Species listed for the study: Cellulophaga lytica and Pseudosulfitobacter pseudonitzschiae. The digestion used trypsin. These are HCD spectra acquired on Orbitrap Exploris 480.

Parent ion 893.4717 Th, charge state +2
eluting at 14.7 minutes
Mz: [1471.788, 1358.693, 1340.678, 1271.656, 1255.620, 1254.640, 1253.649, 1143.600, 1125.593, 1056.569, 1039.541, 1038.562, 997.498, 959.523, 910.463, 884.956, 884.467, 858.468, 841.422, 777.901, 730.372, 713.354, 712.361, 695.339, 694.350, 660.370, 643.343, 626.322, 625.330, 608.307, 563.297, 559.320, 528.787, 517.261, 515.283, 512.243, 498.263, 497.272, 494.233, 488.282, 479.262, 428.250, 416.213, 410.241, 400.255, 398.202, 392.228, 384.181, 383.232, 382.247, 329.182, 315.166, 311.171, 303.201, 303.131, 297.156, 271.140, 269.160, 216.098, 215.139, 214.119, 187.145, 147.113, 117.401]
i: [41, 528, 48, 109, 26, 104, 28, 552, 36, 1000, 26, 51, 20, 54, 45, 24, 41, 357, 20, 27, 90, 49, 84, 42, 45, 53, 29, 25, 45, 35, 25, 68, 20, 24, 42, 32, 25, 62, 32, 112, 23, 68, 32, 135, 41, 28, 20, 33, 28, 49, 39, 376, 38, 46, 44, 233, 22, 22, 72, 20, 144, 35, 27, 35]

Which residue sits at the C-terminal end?
Lysine [K].

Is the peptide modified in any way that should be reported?
None to report.

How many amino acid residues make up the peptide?
18 amino acid residues.

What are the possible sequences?
1. VNTISQSPTPTTAGQGVK	99%

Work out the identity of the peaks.
- 147.113: y(1)
- 303.201: y(3)
- 488.282: y(5)
- 559.320: y(6)
- 660.370: y(7)
- 858.468: y(9)
- 959.523: y(10)
- 1056.569: y(11)
- 528.787: y(11) 2+
- 1143.600: y(12)
- 1271.656: y(13)
- 1358.693: y(14)
- 1471.788: y(15)
- 214.119: b(2)
- 315.166: b(3)
- 428.250: b(4)
- 515.283: b(5)
- 643.343: b(6)
- 730.372: b(7)
- 1038.562: y(11)-H2O
- 1039.541: y(11)-NH3
- 1125.593: y(12)-H2O
- 563.297: y(12)-H2O 2+
- 1253.649: y(13)-H2O
- 1254.640: y(13)-NH3
- 1340.678: y(14)-H2O
- 297.156: b(3)-H2O
- 410.241: b(4)-H2O
- 497.272: b(5)-H2O
- 625.330: b(6)-H2O
- 712.361: b(7)-H2O
- 910.463: b(9)-H2O
- 400.255: a(4)
- 884.467: parent-H2O 2+
- 884.956: parent-NH3 2+
- 187.145: internal TI-CO
- 215.139: internal TI
- 216.098: internal NT
- 303.131: internal SQS
- 311.171: internal NTI-H2O
- 329.182: internal NTI
- 416.213: internal NTIS

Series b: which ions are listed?
b2, b3, b4, b5, b6 and b7.

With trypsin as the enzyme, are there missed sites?
None present.